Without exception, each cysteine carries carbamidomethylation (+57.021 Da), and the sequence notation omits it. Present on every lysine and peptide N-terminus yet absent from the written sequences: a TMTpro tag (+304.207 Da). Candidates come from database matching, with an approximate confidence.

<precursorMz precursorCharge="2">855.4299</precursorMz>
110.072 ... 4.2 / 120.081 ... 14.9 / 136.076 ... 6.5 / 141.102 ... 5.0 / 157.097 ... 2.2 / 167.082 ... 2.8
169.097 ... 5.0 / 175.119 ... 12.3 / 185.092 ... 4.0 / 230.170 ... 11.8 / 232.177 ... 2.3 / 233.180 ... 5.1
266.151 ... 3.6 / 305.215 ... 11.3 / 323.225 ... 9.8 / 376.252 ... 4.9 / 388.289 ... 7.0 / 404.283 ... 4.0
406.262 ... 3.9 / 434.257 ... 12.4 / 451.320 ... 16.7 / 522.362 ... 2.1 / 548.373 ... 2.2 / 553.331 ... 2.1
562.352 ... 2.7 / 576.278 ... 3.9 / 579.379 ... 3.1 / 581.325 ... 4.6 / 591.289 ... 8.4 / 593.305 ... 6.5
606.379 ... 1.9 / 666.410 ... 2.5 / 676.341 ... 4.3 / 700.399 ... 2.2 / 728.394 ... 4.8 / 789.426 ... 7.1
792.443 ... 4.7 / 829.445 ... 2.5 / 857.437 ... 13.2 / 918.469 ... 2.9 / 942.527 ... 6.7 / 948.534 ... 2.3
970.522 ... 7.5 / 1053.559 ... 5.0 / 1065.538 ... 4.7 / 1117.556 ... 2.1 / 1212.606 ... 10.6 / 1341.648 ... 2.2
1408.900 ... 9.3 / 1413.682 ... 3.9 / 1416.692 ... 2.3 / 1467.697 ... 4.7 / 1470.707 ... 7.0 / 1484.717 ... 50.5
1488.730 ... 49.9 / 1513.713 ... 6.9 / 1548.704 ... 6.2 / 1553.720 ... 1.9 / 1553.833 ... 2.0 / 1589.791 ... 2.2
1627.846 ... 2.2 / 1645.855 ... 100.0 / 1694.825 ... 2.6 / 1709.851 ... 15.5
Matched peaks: imm. F = 120.08, imm. Y = 136.08, y1 = 175.12, tag ion = 305.22, a1 = 406.26, b1 = 434.26, a2 = 553.33, y5-NH3 = 576.28, b2 = 581.33, y5 = 593.31, y6-CH4SO = 676.34, a3 = 700.40, b3 = 728.39, y7-CH4SO = 789.43, a4 = 829.45, b4 = 857.44, y8-CH4SO = 918.47, a5 = 942.53, b5 = 970.52, b6-CH4SO = 1053.56, y9-CH4SO = 1065.54, b6 = 1117.56, y10-CH4SO = 1212.61, parent = 1709.85
What it could be:
#1 EFFEIM[+15.9949]PSYAR, 99%
PTMs: oxidation on M6; Elemental formula: C73[13C]7H117N15[15N]2O22S; Monoisotopic mass: 1708.8455 Da; Matched intensity: 31%; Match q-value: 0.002; Protein: Propionyl-CoA carboxylase beta chain, mitochondrial (PCCB, A0A9F2QA25); Position in protein: 328-338; Protein's organism: Python bivittatus; Observed mass: 1708.845 Da; Order not fixed by the main ion series: P7-A10

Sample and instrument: This one is from Python bivittatus. Conditions of this sample: material: heart ventricle tissue; mixed: pooled feeding timepoints (TMT multiplex). The peptides come from proteins digested with trypsin. The instrument was Q Exactive HF-X. Peaks come from MaxQuant's processed lists, in which most multiply charged fragments are given as 1+.